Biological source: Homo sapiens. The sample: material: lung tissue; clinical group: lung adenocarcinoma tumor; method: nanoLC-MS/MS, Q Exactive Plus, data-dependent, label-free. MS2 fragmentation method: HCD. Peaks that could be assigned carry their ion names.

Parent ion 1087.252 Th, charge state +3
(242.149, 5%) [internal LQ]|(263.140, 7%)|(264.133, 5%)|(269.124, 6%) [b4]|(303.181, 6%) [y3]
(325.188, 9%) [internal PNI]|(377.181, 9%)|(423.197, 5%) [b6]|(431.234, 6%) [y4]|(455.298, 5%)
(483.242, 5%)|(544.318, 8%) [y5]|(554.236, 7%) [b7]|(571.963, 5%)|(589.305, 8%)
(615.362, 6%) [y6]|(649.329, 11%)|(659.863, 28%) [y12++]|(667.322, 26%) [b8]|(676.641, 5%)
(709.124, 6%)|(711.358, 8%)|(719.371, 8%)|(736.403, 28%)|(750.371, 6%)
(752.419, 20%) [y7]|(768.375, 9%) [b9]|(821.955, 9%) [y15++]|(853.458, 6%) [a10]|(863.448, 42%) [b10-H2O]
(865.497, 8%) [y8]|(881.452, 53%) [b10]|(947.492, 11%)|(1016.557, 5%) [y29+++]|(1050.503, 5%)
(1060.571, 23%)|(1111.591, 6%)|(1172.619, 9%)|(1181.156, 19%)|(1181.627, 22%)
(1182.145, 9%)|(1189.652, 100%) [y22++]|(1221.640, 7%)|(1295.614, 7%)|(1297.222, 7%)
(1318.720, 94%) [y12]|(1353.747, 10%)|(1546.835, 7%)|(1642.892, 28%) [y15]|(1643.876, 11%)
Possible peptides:
- GPGGPGMITIPPSILNNPNIPNEIIHALQAGR as its M+1 isotope (prob. 85%)
Mods: none | Theoretical neutral mass: 3257.7343 Da | Share of listed intensity explained: 65% | Observed mass: 3258.734 Da (M+1 peak)